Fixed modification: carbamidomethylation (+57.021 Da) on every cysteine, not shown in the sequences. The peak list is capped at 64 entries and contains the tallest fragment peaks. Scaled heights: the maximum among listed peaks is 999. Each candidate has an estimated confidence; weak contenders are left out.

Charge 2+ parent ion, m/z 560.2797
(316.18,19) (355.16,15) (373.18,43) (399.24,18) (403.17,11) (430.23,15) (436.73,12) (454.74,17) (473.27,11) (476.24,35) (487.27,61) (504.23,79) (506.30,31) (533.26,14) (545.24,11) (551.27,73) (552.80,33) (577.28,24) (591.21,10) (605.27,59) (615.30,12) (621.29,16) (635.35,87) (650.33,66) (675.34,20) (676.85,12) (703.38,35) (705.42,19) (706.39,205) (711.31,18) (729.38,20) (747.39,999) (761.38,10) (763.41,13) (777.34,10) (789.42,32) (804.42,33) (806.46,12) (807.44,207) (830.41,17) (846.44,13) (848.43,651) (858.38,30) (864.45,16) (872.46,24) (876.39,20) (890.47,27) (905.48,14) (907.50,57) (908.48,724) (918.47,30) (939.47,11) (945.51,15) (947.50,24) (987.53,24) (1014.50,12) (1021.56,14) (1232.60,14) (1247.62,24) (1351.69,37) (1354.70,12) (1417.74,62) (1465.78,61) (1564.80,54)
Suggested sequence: DGVTPYGWPK
Assignment confidence: high
Modifications: none
Calculated monoisotopic mass: 1118.5397 Da
Error: +4.6 ppm
Intensity explained: 47%
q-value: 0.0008
Residues the ladder does not order: D1-G2, G7-W8, P9-K10
Ion assignments: 747.39 is y6; 848.43 is y7; 504.23 is internal PYGW; 551.27 is precursor-H2O^2; 650.33 is y5; 487.27 is y4; 373.18 is b4; 858.38 is b8-H2O; 947.50 is y8; 876.39 is b8; 355.16 is b4-H2O

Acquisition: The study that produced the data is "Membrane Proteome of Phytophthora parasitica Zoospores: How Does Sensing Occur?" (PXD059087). The biological material was derived from Phytophthora nicotianae. Recorded for this sample: material: zoospore flagella membrane fraction; time: zoospore stage; medium: V8 liquid medium, then 2% water agar for 7 days, zoospores released in water; extract: membrane-enriched (Mem-PER), SDS-PAGE gel band in-gel tryptic digest. The sample was digested using trypsin. Instrument = timsTOF Pro.